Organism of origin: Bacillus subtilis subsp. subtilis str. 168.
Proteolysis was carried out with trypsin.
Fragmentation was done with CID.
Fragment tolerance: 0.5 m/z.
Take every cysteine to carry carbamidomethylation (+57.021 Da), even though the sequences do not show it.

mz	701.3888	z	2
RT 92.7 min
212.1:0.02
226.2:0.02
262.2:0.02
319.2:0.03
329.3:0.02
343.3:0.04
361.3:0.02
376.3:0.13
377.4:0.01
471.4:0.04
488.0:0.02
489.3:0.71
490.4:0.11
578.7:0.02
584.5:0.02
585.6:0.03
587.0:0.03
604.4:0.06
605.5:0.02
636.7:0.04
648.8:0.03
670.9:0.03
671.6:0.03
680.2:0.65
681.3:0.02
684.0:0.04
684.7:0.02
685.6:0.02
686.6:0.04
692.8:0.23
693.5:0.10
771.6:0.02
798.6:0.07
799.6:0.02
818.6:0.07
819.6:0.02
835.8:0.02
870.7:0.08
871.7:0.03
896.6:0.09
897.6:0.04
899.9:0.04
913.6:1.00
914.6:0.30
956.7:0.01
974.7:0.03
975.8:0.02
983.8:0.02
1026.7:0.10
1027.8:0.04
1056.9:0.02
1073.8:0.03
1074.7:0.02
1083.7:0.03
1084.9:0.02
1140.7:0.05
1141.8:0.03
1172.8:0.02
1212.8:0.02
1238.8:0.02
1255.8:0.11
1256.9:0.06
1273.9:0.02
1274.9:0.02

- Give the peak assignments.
  y2 +DK at 262.2, y3 +G at 319.2, y4 +G at 376.3, y5 +I at 489.3, y6 +D at 604.4, y8 +TL at 818.6, y9 +R at 974.7, y9 2+ at 488.0, y10 +V at 1073.8, y11 2+ +V at 587.0, b3 +(carb)-SVV at 329.3, b5 +VR at 584.5, b7 +TL at 798.6, b8 +D at 913.6, b9 +I at 1026.7, b10 +G at 1083.7, b11 +G at 1140.7, b12 +D at 1255.8, y5-H2O at 471.4, b8-NH3 at 896.6, precursor-H2O 2+ at 692.8, y4 M+1 at 377.4, y5 M+1 at 490.4, y6 M+1 at 605.5, b7 M+1 at 799.6, y8 M+1 at 819.6, b8-NH3 M+1 at 897.6, b8 M+1 at 914.6, y9 M+1 at 975.8, b9 M+1 at 1027.8, y10 M+1 at 1074.7, b10 M+1 at 1084.9, b11 M+1 at 1141.8, b12 M+1 at 1256.9

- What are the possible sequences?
  (carb)-SVVVRTLDIGGDK
Estimated probability: 90%

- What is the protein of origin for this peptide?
  Phosphoenolpyruvate-protein phosphotransferase (ptsI, P08838), residues 328 to 340.